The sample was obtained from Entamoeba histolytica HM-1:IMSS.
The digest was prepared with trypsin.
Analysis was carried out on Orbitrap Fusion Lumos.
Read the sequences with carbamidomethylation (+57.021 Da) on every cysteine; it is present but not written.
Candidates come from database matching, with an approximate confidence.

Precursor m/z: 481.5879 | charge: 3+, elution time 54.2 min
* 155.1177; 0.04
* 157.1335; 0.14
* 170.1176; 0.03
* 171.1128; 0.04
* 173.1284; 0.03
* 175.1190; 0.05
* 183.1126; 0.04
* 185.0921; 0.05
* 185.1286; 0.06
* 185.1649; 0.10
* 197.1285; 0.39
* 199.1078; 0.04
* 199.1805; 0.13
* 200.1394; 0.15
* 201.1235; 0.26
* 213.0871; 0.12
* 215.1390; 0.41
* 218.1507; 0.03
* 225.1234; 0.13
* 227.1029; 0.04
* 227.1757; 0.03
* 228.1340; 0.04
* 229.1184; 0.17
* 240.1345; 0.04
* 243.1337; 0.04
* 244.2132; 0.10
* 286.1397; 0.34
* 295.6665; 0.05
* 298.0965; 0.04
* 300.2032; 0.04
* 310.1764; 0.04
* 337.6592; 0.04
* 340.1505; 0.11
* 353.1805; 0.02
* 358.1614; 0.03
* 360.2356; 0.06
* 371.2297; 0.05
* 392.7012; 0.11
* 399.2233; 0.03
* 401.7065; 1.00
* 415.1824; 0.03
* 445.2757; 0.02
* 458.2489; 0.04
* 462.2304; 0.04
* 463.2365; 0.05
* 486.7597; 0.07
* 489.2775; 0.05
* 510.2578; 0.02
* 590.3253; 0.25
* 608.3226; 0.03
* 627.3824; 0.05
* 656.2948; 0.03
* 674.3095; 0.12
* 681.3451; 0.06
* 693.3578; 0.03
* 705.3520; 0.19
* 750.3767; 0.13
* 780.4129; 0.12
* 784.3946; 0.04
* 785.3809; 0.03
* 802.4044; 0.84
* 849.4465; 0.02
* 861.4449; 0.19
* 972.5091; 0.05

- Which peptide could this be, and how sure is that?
  EIDLGIPDTEGRK
ID confidence: 0.99

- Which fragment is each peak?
  internal-LG	171.1128
internal-PD-CO	185.0921
internal-ID-CO	201.1235
internal-PD	213.0871
a_2+	215.1390
b_2-H2O+	225.1234
internal-ID	229.1184
b_2+	243.1337
internal-DLG	286.1397
y_5++	295.6665
b_3-H2O+	340.1505
y_6++	353.1805
b_3+	358.1614
y_3+	360.2356
y_7-H2O++	392.7012
internal-IDLG	399.2233
y_7++	401.7065
y_8++	458.2489
y_9++	486.7597
y_4+	489.2775
b_5-H2O+	510.2578
y_5+	590.3253
y_6+	705.3520
y_7-H2O+	784.3946
y_7-NH3+	785.3809
y_7+	802.4044
y_9+	972.5091

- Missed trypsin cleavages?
  1 skipped, after R12.

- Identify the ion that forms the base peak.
  m/z 401.7065 is assigned as y_7++, that is, the last 7 residues (PDTEGRK), charge 2+.

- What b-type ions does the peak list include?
  b2 and b3.